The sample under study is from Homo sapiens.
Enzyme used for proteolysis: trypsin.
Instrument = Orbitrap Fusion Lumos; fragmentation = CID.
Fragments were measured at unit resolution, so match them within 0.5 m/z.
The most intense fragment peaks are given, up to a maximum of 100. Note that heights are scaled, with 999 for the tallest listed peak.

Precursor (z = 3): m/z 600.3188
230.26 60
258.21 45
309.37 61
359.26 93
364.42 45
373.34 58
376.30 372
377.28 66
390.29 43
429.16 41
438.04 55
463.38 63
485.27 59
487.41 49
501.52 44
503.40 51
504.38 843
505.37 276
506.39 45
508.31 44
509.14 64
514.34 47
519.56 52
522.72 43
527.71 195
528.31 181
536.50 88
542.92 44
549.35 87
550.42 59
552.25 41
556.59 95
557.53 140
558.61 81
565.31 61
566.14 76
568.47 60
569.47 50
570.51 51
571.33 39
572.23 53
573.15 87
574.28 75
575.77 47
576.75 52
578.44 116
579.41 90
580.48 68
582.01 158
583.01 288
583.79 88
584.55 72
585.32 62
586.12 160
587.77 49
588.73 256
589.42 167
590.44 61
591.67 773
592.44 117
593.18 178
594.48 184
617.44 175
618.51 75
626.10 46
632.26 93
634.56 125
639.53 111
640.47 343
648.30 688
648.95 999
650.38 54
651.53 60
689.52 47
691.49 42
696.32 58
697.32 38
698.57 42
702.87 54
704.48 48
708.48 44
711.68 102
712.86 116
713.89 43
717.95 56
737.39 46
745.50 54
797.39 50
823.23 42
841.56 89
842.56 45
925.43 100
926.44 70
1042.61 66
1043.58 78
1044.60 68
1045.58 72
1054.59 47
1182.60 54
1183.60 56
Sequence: [TMT6plex]-STMM[Oxidation]TQEQIQK[TMT6plex] 60%; else [TMT6plex]-STM[Oxidation]MTQEQIQK[TMT6plex] 40%
Same sequence; the site is what is uncertain.
Protein's organism: Homo sapiens
Assignments for the first candidate: 376.30 (y1); 504.38 (y2); 617.44 (y3); 745.50 (y4); 691.49 (y9 2+); 549.35 (b3); 696.32 (b4); 797.39 (b5); 925.43 (b6); 1054.59 (b7); 527.71 (b7 2+); 1182.60 (b8); 591.67 (b8 2+); 648.30 (b9 2+); 359.26 (y1-NH3); 583.01 (b8-H2O 2+); 639.53 (b9-H2O 2+); 594.48 (precursor-H2O 3+); 377.28 (y1 iso1); 505.37 (y2 iso1); 618.51 (y3 iso1); 926.44 (b6 iso1)